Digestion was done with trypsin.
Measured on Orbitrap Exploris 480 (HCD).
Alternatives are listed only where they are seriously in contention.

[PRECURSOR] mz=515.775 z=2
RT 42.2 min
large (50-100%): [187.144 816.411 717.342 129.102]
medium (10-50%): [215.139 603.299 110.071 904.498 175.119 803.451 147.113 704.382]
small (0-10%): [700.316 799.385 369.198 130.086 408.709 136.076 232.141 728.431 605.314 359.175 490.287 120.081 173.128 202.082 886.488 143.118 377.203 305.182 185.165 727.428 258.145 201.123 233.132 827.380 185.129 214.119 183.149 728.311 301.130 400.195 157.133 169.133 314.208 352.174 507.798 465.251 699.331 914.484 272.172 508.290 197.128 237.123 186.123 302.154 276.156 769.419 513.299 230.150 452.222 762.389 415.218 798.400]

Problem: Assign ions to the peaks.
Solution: a2 at 187.14, y7 at 816.41, y6 at 717.34, b2 at 215.14, y5 at 603.30, imm H at 110.07, y1 at 175.12, y6-17 at 700.32, y7-17 at 799.39, y3 at 369.20, y7^2 at 408.71, y2 at 232.14, y6^2 at 359.18, imm F at 120.08, int. NS at 202.08, int. VN at 214.12, y7-17^2 at 400.20, b3 at 314.21, y3-17 at 352.17, y8^2 at 465.25, y6-18 at 699.33, b2-18 at 197.13, int. VN-28 at 186.12, y5^2 at 302.15, y7-18 at 798.40

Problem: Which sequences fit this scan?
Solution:
#1 TLVNSFHGR 99%

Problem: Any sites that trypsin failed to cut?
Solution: It has none.